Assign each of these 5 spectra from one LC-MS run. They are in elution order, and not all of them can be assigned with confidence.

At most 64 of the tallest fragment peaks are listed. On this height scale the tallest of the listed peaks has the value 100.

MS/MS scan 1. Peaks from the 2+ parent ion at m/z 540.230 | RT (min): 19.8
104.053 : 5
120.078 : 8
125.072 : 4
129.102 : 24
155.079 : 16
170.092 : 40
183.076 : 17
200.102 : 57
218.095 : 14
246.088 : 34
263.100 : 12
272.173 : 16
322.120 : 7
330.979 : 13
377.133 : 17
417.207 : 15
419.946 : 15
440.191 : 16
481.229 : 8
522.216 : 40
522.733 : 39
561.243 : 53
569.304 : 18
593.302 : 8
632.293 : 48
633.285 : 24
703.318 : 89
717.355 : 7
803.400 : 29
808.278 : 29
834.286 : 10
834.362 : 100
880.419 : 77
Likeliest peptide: NMMAAC[+71.0371]DPR
How sure: good
Other contenders: nothing close
Measured neutral mass: 1078.445 Da
Labelled peaks:
imm(M)	104.053
a2+	218.095
b2+	246.088
y2+	272.173
b3+	377.133
y4+	561.243
y5+	632.293
y6+	703.318
b7+	808.278
y7+	834.362

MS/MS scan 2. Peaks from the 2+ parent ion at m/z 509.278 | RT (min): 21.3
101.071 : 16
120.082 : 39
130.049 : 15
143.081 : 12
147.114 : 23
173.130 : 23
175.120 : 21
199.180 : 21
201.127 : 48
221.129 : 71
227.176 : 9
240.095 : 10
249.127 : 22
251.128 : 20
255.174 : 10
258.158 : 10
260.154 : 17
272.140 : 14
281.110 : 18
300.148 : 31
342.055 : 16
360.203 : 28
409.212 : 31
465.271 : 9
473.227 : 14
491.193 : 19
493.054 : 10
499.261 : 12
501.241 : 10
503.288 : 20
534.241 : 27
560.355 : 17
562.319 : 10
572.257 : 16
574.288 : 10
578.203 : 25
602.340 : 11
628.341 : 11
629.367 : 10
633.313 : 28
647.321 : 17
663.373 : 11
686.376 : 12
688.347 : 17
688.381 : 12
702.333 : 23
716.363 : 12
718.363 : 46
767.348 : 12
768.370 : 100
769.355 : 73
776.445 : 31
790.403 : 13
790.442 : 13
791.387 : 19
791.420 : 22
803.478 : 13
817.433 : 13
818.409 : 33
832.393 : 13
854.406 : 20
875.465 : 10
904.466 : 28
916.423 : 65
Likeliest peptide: TVVALC[+71.0371]GQR
How sure: good
Other contenders: nothing close
Measured neutral mass: 1016.541 Da
Labelled peaks:
imm(Q)	101.071
a2+	173.130
y1+	175.120
b2+	201.127
y3+	360.203
y4+	534.241
y5+	647.321
y6+	718.363
y7+	817.433

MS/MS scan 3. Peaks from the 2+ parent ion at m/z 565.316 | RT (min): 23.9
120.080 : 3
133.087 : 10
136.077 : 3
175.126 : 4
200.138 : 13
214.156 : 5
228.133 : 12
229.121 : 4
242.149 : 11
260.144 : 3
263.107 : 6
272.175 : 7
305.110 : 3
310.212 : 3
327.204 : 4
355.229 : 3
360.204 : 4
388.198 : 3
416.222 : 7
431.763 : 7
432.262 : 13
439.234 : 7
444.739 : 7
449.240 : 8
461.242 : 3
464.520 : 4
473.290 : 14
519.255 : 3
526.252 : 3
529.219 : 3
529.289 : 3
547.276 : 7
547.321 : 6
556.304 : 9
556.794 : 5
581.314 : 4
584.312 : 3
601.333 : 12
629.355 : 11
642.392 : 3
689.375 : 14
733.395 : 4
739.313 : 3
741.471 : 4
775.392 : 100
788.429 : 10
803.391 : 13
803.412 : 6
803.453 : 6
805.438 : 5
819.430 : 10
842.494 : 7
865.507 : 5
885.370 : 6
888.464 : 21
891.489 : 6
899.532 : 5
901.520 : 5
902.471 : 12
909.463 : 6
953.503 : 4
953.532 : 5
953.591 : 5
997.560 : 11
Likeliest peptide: AGIIC[+71.0371]QLNAR
How sure: good
Other contenders: nothing close
Measured neutral mass: 1128.617 Da
Labelled peaks:
a3+	214.156
b3+	242.149
b4+	355.229
y3+	360.204
y6++	388.198
y7++	444.739
y4+	473.290
b5+	529.289
precursor-H2O++	556.304
precursor-NH3++	556.794
y5-NH3+	584.312
y5+	601.333
y6+	775.392
y7+	888.464

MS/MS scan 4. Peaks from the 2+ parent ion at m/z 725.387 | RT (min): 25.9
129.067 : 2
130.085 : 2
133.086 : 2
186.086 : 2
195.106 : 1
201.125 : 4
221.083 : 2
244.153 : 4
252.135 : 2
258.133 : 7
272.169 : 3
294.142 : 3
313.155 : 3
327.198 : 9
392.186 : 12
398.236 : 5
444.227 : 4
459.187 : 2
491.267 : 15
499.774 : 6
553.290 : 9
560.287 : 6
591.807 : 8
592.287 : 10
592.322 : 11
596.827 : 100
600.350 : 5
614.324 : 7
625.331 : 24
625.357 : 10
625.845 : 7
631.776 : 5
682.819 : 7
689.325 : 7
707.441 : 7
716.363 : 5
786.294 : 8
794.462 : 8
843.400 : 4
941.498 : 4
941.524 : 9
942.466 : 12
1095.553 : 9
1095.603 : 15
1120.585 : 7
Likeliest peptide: SLGPPGPPFNITPR
How sure: good
Other contenders: nothing close
Chemical formula: C67H104N18O18
Share of listed intensity explained: 46%
Bond coverage: 7 of 13
Measured neutral mass: 1448.759 Da
Order not shown by the fragments: S1-L2, P7-F9, N10-T12, P13-R14
Labelled peaks:
b2+	201.125
internal GPP	252.135
y2+	272.169
b6-H2O+	491.267
y9++	499.774
y11++	596.827
y5+	600.350
y12++	625.331
y8+	941.524
y10+	1095.603

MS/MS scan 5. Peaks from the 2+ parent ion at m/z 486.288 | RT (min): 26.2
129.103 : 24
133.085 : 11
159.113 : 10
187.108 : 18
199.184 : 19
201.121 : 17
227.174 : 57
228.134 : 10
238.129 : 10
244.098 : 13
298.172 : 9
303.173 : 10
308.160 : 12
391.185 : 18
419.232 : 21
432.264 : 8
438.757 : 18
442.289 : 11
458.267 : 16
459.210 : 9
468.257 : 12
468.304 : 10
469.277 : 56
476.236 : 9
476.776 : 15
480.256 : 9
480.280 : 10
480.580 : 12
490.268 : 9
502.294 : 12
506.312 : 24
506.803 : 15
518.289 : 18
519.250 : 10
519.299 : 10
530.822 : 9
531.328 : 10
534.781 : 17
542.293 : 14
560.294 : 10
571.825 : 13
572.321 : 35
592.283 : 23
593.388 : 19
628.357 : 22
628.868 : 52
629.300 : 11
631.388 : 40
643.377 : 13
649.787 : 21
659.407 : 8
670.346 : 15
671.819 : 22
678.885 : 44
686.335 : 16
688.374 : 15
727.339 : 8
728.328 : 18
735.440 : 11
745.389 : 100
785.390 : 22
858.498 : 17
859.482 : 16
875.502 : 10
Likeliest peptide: LLGWIQNK
How sure: fair
Other contenders: nothing close
Measured neutral mass: 970.561 Da
Labelled peaks:
y1-H2O+	129.103
b2+	227.174
y4+	502.294
y5+	688.374
y6+	745.389

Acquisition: Sample organism: Homo sapiens. The study isolated anticancer peptides from a pepsin hydrolysate of germinated red bean protein and identified RB-8 (LIIPATSTKFL) as active against colorectal and cervical cancer cells. Shotgun proteomics compared CaCO2 and SiHa cells treated with RB-8 at its IC50 for 24 h against untreated cells, in triplicate. Proteins were subjected to digestion with trypsin.